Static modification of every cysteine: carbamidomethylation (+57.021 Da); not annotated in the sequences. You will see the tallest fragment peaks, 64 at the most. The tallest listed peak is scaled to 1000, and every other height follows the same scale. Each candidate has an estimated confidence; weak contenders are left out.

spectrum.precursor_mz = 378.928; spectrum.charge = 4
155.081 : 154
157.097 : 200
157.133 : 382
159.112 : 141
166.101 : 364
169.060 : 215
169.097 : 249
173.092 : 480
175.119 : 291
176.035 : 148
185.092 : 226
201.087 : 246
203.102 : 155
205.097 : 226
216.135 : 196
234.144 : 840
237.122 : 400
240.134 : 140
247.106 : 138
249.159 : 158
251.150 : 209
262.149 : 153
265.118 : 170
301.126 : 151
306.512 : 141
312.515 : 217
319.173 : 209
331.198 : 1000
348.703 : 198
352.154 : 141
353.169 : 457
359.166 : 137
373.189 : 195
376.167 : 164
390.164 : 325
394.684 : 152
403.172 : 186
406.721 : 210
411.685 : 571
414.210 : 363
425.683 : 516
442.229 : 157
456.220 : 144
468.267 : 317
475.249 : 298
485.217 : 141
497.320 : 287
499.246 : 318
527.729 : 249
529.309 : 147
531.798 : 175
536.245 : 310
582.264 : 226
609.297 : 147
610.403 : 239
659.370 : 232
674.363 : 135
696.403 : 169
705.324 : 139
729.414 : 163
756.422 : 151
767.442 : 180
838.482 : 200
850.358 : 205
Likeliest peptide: FGQDGHHAFGQPSK (confidence 0.90)
Chemical formula: C67H93N21O20
Calculated mass: 1511.6906 Da
Explained intensity: 31%
Backbone bonds with an ion: 6 of 13
Residues whose order the peaks leave open: F1-G2, Q3-H7, F9-G10, S13-K14
Ion assignments: y3 at 331.20 | y2 at 234.14 | b8²⁺ at 425.68 | y3²⁺ at 166.10 | b7²⁺ at 390.16 | y5-NH3 at 499.25 | b10²⁺ at 527.73 | y11-NH3²⁺ at 582.26 | b2 at 205.10 | b8 at 850.36 | y3-H2O²⁺ at 157.10 | y2-H2O at 216.14 | y4-NH3 at 442.23 | b10³⁺ at 352.15

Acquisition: Sample organism: Cricetulus griseus. The study asks how lowering culture temperature changes the proteome of a monoclonal antibody-producing CHO-K1 cell line. Shake-flask cultures were grown at 37 °C, and after 48 h some flasks were shifted to 31 °C while the others stayed at 37 °C. Cells were sampled for label-free LC-MS/MS proteomics. Sample conditions: strain: CHO-K1 (monoclonal antibody producing); material: cells; medium: SFM-II; treatment: temperature shift to 31 °C. Enzymatic digestion was performed using trypsin. Setup: Orbitrap Eclipse, HCD.